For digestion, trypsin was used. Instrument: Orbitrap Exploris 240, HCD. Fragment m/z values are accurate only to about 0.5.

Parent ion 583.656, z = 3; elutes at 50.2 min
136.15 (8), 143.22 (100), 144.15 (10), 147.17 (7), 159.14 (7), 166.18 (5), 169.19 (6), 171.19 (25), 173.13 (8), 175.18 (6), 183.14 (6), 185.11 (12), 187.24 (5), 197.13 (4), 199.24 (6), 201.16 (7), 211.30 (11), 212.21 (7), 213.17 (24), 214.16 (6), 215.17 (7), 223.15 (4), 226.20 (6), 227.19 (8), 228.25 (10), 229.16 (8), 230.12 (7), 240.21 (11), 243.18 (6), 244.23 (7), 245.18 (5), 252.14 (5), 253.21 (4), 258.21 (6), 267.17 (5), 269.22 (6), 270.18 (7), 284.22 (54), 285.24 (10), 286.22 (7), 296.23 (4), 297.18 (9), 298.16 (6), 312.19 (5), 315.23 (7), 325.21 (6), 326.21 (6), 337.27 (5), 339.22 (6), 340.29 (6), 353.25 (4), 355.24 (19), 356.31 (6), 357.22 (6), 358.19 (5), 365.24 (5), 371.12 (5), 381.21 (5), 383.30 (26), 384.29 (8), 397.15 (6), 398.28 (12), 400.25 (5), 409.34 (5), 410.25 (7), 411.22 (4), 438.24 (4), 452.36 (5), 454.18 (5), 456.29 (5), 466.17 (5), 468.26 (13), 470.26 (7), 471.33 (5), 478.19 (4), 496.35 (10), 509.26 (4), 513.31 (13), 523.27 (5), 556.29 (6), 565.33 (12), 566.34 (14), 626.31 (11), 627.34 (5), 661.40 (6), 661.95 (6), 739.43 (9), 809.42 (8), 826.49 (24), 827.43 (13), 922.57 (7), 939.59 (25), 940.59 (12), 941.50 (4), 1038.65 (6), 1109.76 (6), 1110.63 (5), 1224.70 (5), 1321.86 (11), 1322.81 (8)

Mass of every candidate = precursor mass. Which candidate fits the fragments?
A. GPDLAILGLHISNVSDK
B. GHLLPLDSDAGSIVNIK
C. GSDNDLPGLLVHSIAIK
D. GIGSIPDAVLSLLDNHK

Option D, GIGSIPDAVLSLLDNHK.

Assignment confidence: firm
Identified fragments: 143.22 is a2, 147.17 is y1, 171.19 is b2, 228.25 is b3, 267.17 is y2-NH3, 284.22 is y2, 297.18 is b4-H2O, 315.23 is b4, 381.21 is y3-NH3, 398.28 is y3, 410.25 is b5-H2O, 496.35 is y4-NH3, 513.31 is y4, 626.31 is y5, 627.34 is y5 13C, 661.40 is y12^2, 739.43 is y6, 826.49 is y7, 827.43 is y7 13C, 939.59 is y8, 940.59 is y8 13C, 1038.65 is y9, 1109.76 is y10, 1110.63 is y10 13C, 1224.70 is y11, 1321.86 is y12, 1322.81 is y12 13C